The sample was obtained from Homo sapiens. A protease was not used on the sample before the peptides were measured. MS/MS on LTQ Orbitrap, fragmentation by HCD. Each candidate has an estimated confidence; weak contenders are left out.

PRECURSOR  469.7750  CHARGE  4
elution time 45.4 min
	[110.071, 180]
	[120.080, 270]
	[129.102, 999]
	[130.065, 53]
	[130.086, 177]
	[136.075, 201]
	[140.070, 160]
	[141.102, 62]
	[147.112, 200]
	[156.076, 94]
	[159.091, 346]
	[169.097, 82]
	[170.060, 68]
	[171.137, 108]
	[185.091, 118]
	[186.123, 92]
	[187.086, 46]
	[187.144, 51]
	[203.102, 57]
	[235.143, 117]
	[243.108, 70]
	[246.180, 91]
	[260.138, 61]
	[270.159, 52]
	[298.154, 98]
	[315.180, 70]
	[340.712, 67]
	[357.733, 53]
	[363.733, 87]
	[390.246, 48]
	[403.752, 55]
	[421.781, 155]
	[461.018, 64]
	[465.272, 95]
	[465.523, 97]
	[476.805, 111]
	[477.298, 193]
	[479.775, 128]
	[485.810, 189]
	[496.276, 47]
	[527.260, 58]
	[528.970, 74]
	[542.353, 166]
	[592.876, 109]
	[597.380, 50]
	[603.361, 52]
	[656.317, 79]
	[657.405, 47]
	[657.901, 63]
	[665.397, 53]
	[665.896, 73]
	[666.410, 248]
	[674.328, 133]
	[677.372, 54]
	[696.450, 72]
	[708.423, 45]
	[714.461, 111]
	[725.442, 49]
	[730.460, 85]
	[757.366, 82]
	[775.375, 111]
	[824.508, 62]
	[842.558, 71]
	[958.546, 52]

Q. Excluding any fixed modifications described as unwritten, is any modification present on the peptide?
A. No, none.

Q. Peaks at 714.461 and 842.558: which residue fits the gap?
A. The residue matching the gap of 128.097 is lysine (K), residue mass 128.095.

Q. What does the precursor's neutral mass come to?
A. 1875.071 Da, found by subtracting 1.00728 from the m/z and multiplying the difference by 4.

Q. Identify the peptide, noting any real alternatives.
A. ETWKFTLQKARQIVK [very high]

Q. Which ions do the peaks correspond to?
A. y1 at 147.112, y2 at 246.180, y6 at 714.461, y6(2+) at 357.733, y7 at 842.558, y7(2+) at 421.781, y8(2+) at 485.810, y9(2+) at 542.353, y10(2+) at 592.876, y11(2+) at 666.410, y12(2+) at 730.460, y1-H2O at 129.102, y1-NH3 at 130.086, y8-NH3(2+) at 477.298, y11-H2O(2+) at 657.405, y11-NH3(2+) at 657.901, b4-H2O at 527.260, b5-H2O at 674.328, b6-H2O at 775.375, a2 at 203.102, parent-H2O(4+) at 465.272, parent-NH3(4+) at 465.523, internal WK at 315.180, immonium F at 120.080, immonium W at 159.091

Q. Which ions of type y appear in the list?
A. y1, y2, y6, y7, y8, y9, y10, y11 and y12.

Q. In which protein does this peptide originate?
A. Acyloxyacyl hydrolase (AOAH, P28039), residues 131 to 145.

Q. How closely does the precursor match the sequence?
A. Calculation gives m/z 469.7755, hence an error of -1.1 ppm.